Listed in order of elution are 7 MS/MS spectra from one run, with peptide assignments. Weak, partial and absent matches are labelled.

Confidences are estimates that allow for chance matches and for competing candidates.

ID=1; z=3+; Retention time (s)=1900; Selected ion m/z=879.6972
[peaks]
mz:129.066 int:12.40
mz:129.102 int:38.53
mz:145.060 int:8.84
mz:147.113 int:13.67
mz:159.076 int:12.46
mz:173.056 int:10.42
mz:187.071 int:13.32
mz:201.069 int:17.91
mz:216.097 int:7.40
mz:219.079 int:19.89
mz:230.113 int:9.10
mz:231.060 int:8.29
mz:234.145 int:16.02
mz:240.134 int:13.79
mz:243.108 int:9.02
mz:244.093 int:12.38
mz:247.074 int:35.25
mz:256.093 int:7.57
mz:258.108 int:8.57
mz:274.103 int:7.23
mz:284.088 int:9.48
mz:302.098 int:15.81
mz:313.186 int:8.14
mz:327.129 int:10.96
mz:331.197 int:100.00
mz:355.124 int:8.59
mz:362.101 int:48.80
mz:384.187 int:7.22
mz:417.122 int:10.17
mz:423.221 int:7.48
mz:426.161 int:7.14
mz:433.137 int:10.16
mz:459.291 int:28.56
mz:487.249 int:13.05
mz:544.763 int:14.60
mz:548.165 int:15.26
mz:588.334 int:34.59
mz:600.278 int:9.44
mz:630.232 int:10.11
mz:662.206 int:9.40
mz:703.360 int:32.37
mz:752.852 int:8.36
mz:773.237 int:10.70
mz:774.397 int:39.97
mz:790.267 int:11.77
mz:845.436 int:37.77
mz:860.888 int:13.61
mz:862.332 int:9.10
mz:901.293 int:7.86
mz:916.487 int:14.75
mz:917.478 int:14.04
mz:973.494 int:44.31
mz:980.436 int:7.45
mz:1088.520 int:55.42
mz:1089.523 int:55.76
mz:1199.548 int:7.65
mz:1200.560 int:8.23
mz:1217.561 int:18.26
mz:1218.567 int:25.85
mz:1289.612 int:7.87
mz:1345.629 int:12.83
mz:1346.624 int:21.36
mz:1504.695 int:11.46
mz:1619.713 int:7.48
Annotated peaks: 129.07: internal-GA; 129.10: y1-H2O; 145.06: internal-DG-CO; 147.11: y1; 159.08: internal-GT; 173.06: internal-DG; 187.07: internal-DA; 216.10: internal-GTG; 219.08: a2; 230.11: internal-QT; 231.06: internal-DD; 234.15: y2; 243.11: internal-NQ; 244.09: internal-N(deam)GA; 247.07: b2; 256.09: internal-TDG-H2O; 258.11: internal-GAE; 274.10: internal-TDG; 302.10: internal-DDA; 313.19: y3-H2O; 331.20: y3; 362.10: b3; 417.12: internal-DDAD; 423.22: y8 2+; 433.14: b4; 459.29: y4; 487.25: y10 2+; 544.76: y11 2+; 548.17: b5; 588.33: y5; 600.28: y12-H2O 2+; 662.21: b6; 703.36: y6; 773.24: b7-NH3; 774.40: y7; 790.27: b7; 845.44: y8; 901.29: b8-NH3; 973.49: y10; 1088.52: y11; 1089.52: y11 iso1; 1199.55: y12-H2O; 1200.56: y12-H2O iso1; 1217.56: y12; 1218.57: y12 iso1; 1345.63: y14
Interpretation: MDDADNQQTDGTGAEN(deam)GAAADEKPSK
Probability: 99%

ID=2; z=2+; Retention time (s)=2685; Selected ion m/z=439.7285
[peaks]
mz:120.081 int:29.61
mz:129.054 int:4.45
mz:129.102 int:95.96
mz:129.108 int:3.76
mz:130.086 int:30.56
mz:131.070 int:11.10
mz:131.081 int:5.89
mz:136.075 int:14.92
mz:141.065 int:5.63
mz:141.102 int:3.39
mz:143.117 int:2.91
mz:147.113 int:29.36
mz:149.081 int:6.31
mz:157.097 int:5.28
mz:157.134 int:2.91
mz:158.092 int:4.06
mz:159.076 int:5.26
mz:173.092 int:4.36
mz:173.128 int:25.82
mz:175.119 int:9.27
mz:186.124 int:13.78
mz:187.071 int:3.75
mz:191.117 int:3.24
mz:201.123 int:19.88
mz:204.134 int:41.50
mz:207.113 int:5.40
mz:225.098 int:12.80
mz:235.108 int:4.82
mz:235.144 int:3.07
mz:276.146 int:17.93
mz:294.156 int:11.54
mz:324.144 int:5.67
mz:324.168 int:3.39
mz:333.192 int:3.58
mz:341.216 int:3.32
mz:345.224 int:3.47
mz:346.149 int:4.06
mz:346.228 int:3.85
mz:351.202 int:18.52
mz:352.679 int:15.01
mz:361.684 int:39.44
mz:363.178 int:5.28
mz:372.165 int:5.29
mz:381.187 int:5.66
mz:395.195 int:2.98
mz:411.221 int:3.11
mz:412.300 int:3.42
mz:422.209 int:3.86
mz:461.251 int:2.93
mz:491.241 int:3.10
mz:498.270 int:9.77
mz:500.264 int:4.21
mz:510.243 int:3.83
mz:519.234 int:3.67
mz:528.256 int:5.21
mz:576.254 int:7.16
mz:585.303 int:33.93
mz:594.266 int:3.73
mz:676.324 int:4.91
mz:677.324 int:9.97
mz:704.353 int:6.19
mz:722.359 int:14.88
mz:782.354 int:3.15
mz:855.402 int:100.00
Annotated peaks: 120.08: immonium F; 129.10: a2; 130.09: y1-NH3; 147.11: y1; 157.10: b2; 186.12: y2-H2O; 204.13: y2; 207.11: internal-SF-CO; 225.10: internal-HS; 235.11: internal-SF; 276.15: b3-H2O; 294.16: b3; 324.17: internal-VHS; 333.19: y3-H2O; 351.20: y3; 352.68: y6-H2O 2+; 361.68: y6 2+; 363.18: b4-H2O; 372.17: internal-HSF; 381.19: b4; 411.22: y7 2+; 498.27: y4; 500.26: a5; 510.24: b5-H2O; 519.23: internal-HSFF; 528.26: b5; 585.30: y5; 704.35: y6-H2O; 722.36: y6
Interpretation: GVHSFFGK
Probability: 99%

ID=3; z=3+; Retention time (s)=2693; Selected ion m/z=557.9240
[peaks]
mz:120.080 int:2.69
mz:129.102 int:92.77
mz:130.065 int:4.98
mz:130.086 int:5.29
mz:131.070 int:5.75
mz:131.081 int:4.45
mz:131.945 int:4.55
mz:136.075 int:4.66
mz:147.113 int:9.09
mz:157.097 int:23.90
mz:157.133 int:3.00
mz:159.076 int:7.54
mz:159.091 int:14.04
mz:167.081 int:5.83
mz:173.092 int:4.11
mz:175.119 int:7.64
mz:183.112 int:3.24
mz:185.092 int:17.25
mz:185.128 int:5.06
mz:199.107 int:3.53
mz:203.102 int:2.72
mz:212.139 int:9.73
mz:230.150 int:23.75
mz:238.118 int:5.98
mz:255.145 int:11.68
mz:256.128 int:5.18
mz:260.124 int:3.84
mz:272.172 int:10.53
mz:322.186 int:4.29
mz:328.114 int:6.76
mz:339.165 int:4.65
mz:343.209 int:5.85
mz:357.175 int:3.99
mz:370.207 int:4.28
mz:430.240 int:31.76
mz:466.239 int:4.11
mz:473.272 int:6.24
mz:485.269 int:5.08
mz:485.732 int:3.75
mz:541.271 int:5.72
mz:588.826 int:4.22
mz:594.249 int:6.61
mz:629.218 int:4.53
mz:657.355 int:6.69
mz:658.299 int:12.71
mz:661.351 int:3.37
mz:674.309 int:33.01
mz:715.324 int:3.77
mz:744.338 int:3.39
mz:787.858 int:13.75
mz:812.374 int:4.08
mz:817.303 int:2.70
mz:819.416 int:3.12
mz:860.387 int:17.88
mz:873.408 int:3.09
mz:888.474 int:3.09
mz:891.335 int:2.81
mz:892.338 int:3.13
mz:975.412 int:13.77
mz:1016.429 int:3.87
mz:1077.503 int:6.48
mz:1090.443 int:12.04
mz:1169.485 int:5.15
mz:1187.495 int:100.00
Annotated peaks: 131.08: internal-SA-CO; 157.10: a2; 159.08: internal-SA; 159.09: immonium W; 167.08: b2-H2O; 173.09: internal-AT; 175.12: y1; 185.09: b2; 212.14: internal-TK-H2O; 230.15: internal-TK; 238.12: b3-H2O; 255.15: y2-NH3; 256.13: b3; 260.12: internal-SAT; 272.17: y2; 328.11: internal-PDD; 339.17: b4-H2O; 343.21: y3; 357.18: b4; 430.24: y4; 485.27: b5; 541.27: y5-H2O; 594.25: y10 2+; 629.22: internal-PDDWD; 658.30: y11 2+; 674.31: y6; 744.34: y13 2+; 787.86: y14 2+; 812.37: b8; 860.39: y7; 975.41: y8; 1090.44: y9; 1169.49: y10-H2O; 1187.50: y10
Interpretation: PSATKPDDWDESAPR
Probability: 99%

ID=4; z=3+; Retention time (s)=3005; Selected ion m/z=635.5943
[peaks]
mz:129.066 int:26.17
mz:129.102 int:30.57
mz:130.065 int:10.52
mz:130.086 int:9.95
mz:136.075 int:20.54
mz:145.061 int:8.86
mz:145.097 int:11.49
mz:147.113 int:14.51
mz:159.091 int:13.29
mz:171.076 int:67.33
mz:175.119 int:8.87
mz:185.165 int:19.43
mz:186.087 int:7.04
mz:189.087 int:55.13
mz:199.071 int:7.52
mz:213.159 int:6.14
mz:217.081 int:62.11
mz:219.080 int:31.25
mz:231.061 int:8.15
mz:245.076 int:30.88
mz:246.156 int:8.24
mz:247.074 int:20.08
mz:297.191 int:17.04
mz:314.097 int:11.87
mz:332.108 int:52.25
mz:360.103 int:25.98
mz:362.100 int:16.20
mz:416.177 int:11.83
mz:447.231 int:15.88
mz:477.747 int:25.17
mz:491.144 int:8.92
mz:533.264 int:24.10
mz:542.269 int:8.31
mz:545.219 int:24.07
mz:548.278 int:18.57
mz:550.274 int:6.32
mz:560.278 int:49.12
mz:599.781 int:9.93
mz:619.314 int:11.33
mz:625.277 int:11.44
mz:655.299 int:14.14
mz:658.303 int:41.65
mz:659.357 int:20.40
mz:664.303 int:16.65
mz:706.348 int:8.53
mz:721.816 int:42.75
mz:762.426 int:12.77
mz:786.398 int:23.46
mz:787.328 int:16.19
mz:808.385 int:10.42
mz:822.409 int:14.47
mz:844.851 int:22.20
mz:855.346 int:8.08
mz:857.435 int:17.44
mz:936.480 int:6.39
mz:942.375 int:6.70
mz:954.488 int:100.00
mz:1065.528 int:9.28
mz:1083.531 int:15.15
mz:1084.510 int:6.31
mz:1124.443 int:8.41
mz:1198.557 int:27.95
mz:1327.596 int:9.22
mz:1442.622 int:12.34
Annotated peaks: 129.10: y1-H2O; 130.09: y1-NH3; 147.11: y1; 189.09: a2; 199.07: b2-H2O; 217.08: b2; 219.08: internal-DM-CO; 231.06: internal-DD; 245.08: internal-DE; 247.07: internal-DM; 297.19: internal-PAK; 314.10: b3-H2O; 332.11: b3; 360.10: internal-DED; 362.10: internal-DDM; 416.18: y4; 477.75: y9 2+; 491.14: internal-DMDE; 533.26: y10-H2O 2+; 542.27: y10 2+; 545.22: y5; 599.78: y11 2+; 655.30: y12-H2O 2+; 658.30: y6; 664.30: y12 2+; 721.82: y13 2+; 786.40: y7; 844.85: y15 2+; 857.44: y8; 936.48: y9-H2O; 954.49: y9; 1065.53: y10-H2O; 1083.53: y10; 1198.56: y11; 1327.60: y12; 1442.62: y13
Interpretation: TDDMDEDEPAKLEN(-nh3)GDK
Probability: 70%

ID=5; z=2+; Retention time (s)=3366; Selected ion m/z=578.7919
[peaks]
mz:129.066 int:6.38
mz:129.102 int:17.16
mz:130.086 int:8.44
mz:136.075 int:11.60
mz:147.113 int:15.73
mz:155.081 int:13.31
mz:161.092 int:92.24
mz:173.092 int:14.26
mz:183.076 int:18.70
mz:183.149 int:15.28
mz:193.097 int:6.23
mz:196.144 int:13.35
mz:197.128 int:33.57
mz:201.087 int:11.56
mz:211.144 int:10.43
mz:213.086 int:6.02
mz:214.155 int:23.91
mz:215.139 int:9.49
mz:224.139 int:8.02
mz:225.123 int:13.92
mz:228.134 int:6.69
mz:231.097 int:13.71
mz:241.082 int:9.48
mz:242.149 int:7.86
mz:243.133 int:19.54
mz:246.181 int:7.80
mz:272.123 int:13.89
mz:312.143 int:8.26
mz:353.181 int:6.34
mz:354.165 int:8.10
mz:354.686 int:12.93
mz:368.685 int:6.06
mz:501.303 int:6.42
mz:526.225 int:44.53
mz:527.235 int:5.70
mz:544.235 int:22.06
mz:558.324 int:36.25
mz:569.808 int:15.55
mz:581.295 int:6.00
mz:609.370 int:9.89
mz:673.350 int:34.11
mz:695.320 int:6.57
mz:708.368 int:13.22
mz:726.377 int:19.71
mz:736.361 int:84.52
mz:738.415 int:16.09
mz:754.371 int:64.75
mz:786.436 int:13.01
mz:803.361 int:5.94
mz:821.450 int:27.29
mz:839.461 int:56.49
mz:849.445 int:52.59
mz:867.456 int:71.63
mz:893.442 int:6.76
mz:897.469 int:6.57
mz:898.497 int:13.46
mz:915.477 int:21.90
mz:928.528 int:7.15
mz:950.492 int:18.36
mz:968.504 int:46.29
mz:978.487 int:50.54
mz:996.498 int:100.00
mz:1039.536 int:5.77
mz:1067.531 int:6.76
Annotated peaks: 161.09: y2; 173.09: internal-EA-CO; 183.08: internal-EA-H2O; 183.15: internal-PL-CO; 201.09: internal-EA; 211.14: internal-PL; 215.14: internal-IE-CO; 225.12: internal-IE-H2O; 231.10: a2; 241.08: b2-H2O; 243.13: internal-IE; 272.12: y3-H2O; 312.14: b5-H2O 2+; 368.69: b6-H2O 2+; 526.23: b4-H2O; 544.24: b4; 726.38: a6; 736.36: b6-H2O; 754.37: b6; 839.46: a7; 849.45: b7-H2O; 867.46: b7; 898.50: y8; 968.50: a8; 978.49: b8-H2O; 996.50: b8; 1039.54: a9; 1067.53: b9
Interpretation: EEERPLIEAA
Probability: 99%

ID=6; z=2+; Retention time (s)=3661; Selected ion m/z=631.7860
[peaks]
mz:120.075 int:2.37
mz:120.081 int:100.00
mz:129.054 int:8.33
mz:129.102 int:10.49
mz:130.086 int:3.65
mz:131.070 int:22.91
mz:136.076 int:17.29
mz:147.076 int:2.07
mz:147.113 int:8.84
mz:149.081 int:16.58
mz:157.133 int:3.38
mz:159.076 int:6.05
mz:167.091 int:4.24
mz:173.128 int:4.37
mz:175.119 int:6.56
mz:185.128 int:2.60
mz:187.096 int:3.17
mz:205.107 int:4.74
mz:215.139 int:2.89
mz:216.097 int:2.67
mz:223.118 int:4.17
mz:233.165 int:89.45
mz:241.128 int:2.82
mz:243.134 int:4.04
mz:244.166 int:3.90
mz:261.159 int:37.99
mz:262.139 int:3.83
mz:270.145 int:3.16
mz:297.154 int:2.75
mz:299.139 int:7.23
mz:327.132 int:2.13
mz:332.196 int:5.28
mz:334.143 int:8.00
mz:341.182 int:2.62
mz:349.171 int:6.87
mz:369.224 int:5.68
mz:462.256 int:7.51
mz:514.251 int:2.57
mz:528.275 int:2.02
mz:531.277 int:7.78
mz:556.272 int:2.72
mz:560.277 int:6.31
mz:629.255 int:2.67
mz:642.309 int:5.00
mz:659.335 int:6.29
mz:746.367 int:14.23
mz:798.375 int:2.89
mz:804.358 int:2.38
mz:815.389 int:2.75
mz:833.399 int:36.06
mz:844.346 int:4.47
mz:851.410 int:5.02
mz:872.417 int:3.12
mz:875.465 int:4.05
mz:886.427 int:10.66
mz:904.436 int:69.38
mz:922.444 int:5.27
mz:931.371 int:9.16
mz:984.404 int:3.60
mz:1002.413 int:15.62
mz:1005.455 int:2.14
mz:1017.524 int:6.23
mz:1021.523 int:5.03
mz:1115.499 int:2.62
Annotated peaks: 120.08: immonium F; 129.10: y1-H2O; 130.09: y1-NH3; 147.11: y1; 157.13: internal-LA-CO; 159.08: internal-AS; 185.13: internal-LA; 216.10: internal-SQ; 233.17: a2; 261.16: b2; 262.14: y2; 332.20: b3; 349.17: y3; 462.26: y4; 531.28: y5-H3PO4; 629.26: y5; 659.34: y6-H3PO4; 746.37: y7-H3PO4; 833.40: y8-H3PO4; 844.35: y7; 904.44: y9-H3PO4; 931.37: y8; 984.40: b9-NH3; 1002.41: y9; 1017.52: y10-H3PO4; 1115.50: y10
Interpretation: FLASSQS(ph)LSDK
Probability: 98%

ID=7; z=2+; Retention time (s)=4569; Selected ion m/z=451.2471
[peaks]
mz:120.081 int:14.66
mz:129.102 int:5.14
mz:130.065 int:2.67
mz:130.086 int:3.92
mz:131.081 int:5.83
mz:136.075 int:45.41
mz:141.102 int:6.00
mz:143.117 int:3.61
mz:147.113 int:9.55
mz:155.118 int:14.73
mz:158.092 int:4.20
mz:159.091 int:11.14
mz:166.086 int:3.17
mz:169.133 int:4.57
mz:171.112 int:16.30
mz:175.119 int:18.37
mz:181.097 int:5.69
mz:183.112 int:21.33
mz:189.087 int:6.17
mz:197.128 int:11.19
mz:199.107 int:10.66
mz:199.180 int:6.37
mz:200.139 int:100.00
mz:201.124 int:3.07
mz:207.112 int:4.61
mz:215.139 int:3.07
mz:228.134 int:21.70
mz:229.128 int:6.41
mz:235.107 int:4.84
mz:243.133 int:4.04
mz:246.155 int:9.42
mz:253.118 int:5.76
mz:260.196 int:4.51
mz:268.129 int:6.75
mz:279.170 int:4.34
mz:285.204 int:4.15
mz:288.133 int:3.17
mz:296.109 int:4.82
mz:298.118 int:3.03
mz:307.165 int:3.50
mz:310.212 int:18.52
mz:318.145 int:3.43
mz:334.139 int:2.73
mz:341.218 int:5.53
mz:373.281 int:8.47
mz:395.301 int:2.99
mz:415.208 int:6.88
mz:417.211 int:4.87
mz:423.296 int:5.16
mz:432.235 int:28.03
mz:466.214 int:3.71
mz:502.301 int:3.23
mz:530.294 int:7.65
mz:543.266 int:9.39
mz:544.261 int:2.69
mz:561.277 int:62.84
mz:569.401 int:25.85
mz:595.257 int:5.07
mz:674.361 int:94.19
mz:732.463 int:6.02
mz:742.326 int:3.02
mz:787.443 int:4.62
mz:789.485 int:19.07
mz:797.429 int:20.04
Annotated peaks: 158.09: y1-NH3; 159.09: immonium W; 175.12: y1; 200.14: a2; 215.14: internal-IE-CO; 228.13: b2; 229.13: y2-NH3; 243.13: internal-IE; 246.16: y2; 341.22: b3; 415.21: y3-NH3; 432.24: y3; 543.27: y4-H2O; 561.28: y4; 674.36: y5; 787.44: y6
Interpretation: NLIEWAR
Probability: 99%

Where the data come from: Species of origin: Marchantia polymorpha. Proteolysis was carried out with trypsin. Note that the data were acquired on Orbitrap Exploris 480 with HCD fragmentation.